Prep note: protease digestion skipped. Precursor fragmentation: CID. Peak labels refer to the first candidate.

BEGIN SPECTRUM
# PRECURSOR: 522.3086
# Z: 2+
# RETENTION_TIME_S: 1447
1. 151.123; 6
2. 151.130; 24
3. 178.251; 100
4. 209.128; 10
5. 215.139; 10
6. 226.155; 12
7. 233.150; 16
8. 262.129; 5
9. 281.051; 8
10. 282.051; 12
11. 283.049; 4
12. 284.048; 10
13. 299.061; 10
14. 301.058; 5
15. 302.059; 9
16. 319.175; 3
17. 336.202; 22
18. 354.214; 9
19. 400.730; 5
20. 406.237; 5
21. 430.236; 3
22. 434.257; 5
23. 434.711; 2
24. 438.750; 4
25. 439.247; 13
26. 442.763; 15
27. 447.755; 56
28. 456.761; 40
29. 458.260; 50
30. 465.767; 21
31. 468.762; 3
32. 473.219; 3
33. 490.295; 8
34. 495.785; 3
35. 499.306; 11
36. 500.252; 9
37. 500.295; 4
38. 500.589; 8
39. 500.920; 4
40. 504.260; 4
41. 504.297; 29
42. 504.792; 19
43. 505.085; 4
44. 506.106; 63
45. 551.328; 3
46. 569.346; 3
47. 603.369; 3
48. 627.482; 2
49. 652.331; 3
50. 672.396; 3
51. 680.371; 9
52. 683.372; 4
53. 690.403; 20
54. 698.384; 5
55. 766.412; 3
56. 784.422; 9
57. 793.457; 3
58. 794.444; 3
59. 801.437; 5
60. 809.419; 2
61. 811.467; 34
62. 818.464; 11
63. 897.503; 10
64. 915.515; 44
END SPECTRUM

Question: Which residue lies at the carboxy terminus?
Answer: L/I, leucine or isoleucine.

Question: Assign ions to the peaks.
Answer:
- b2-NH3, 209.128
- y2-H2O, 215.139
- b2, 226.155
- y2, 233.150
- b3-H2O, 336.202
- b3, 354.214
- y7-H2O++, 400.730
- b7++, 406.237
- b8-H2O++, 447.755
- b8++, 456.761
- y8++, 458.260
- b5-H2O, 551.328
- b5, 569.346
- y5, 603.369
- y6-H2O, 672.396
- b6-H2O, 680.371
- internal PQSKEL, 683.372
- y6, 690.403
- b6, 698.384
- b7-H2O, 793.457
- b7-NH3, 794.444
- y7-NH3, 801.437
- b7, 811.467
- y7, 818.464
- y8-H2O, 897.503
- y8, 915.515

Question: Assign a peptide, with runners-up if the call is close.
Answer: KPQSKELTL
Match probability: 0.99
Next best: none close

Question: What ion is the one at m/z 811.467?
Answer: The ion b7 accounts for m/z 811.467: the first 7 residues (KPQSKEL), charge 1+.

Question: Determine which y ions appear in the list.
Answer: y2, y5, y6, y7 and y8.

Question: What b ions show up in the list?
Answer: b2, b3, b5, b6, b7 and b8.